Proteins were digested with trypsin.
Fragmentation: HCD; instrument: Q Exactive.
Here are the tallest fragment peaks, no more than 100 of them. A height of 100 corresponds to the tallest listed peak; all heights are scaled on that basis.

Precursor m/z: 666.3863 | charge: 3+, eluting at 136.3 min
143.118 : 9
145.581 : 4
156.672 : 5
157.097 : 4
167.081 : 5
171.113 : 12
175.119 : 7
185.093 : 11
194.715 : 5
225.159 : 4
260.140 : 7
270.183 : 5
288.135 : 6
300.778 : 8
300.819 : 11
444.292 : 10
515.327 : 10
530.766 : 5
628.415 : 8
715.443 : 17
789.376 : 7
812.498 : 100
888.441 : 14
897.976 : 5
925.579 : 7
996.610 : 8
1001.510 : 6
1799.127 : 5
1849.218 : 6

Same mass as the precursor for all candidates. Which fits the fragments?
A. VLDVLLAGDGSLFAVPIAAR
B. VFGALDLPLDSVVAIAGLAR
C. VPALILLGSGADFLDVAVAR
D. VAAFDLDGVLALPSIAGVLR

Candidate D. Looking at matched b and y ions, we get 1 for A, 1 for B, 2 for C and 11 for D.

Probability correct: 99%
Identified fragments:
m/z 175.12: y1
m/z 444.29: y4
m/z 515.33: y5
m/z 628.42: y6
m/z 715.44: y7
m/z 812.50: y8
m/z 925.58: y9
m/z 996.61: y10
m/z 171.11: b2
m/z 789.38: b8
m/z 888.44: b9
m/z 143.12: a2
m/z 157.10: GV internal
m/z 167.08: PS-H2O internal
m/z 185.09: PS internal